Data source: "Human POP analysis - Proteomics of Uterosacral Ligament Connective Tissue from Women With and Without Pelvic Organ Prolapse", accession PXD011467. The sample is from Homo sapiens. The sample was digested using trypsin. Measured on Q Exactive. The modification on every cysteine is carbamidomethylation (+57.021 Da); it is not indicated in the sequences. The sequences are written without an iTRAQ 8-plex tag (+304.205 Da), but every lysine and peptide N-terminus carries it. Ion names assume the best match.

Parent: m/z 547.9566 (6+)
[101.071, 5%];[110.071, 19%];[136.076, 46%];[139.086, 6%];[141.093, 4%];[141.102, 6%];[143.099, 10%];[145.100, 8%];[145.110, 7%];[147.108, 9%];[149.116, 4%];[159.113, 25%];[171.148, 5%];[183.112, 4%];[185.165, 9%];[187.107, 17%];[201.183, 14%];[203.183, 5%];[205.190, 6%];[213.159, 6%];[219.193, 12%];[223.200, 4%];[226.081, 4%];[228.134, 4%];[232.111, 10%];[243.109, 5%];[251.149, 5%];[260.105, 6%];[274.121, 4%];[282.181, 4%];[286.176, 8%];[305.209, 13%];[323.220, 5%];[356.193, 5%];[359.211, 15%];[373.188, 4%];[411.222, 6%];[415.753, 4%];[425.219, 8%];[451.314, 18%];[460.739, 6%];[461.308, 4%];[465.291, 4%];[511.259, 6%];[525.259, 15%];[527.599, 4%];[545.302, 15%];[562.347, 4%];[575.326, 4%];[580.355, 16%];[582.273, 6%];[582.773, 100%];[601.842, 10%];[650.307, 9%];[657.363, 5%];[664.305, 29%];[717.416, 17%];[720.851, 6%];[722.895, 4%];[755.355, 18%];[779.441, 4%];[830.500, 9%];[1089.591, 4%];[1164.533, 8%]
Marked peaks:
ion	m/z
y1	451.314
y2	580.355
y3	717.416
y3(2+)	359.211
y4	830.500
y4(2+)	415.753
y5(2+)	465.291
y6	1089.591
y6(2+)	545.302
y7(2+)	601.842
y9(2+)	722.895
y10(2+)	779.441
b1	461.308
b4(2+)	425.219
b5(2+)	460.739
b6(2+)	525.259
b7	1164.533
b7(2+)	582.773
b8(2+)	664.305
b9(2+)	720.851
y2-H2O	562.347
y8-NH3(2+)	657.363
b2-NH3	575.326
b10-H2O(2+)	755.355
int SV-CO	159.113
int VL-CO	185.165
int SV	187.107
int VL	213.159
int LN	228.134
int CV-CO	232.111
int NQ	243.109
int LH	251.149
int CV	260.105
int LC	274.121
int SVV	286.176
int LNQ	356.193
int LCV	373.188
immonium Q	101.071
immonium H	110.071
immonium Y	136.076
whole tag	305.209
Interpretation: RMPCAEDYLSVVLNQLCVLHEK, probability 99%
Modifications: only the fixed ones | Elemental formula: C129[13C]14H236N38[15N]2O41S3 | Calculated mass: 3281.7184 Da | Precursor error: -6.8 ppm | Bonds covered: 16 of 21 | Species: Homo sapiens